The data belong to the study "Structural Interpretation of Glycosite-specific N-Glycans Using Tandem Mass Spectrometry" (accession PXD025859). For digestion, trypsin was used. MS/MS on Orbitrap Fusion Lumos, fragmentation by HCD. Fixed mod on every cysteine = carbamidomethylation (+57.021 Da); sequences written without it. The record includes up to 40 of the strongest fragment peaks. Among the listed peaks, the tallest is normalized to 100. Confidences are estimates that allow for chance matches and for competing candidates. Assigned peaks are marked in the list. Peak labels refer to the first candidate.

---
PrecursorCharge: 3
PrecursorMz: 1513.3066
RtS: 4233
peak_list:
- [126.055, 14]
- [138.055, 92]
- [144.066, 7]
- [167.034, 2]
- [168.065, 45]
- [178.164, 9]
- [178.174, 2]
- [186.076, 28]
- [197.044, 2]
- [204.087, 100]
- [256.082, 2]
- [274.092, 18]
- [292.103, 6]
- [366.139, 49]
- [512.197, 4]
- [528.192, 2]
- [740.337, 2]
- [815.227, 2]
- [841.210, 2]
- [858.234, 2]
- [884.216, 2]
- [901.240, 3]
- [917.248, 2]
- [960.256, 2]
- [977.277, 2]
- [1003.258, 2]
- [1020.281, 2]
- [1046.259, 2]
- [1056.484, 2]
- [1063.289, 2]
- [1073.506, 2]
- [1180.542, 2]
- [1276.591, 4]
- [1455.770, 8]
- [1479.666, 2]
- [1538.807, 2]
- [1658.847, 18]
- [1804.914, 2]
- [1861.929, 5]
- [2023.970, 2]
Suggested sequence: unassigned
Neutral mass: 4536.898 Da